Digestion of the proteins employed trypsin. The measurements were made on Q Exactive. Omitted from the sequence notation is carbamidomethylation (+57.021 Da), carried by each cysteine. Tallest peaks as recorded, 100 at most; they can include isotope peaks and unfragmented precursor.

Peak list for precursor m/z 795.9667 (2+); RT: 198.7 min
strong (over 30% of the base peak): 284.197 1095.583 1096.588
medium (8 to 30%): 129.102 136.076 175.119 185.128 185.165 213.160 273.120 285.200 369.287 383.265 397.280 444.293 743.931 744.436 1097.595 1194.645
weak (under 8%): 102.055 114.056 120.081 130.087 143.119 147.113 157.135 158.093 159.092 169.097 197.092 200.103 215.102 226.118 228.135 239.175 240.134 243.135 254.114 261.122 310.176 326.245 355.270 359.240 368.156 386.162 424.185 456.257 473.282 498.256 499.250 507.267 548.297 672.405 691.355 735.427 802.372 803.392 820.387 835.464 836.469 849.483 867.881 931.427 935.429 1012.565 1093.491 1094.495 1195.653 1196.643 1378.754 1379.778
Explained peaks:
- y1, 175.119
- y4, 444.293
- y6, 672.405
- y7, 835.464
- y9, 1095.583
- y9 2+, 548.297
- y10, 1194.645
- y12, 1378.754
- b2, 213.160
- b3, 284.197
- b4, 397.280
- y1-NH3, 158.093
- a2, 185.165
- a4, 369.287
- AL-CO internal, 157.135
- AL internal, 185.128
- PY internal, 261.122
- VALV internal, 383.265
- PYY internal, 424.185
- immonium Y, 136.076
- b3 13C, 285.200
- y9 13C, 1096.588
- y9 13C2, 1097.595
- y10 13C, 1195.653
Call: LVALVPYYIDLVGR (0.99)
Modifications: none; Chemical formula: C77H123N17O19; Theoretical neutral mass: 1589.9181 Da; Precursor mass error: +0.5 ppm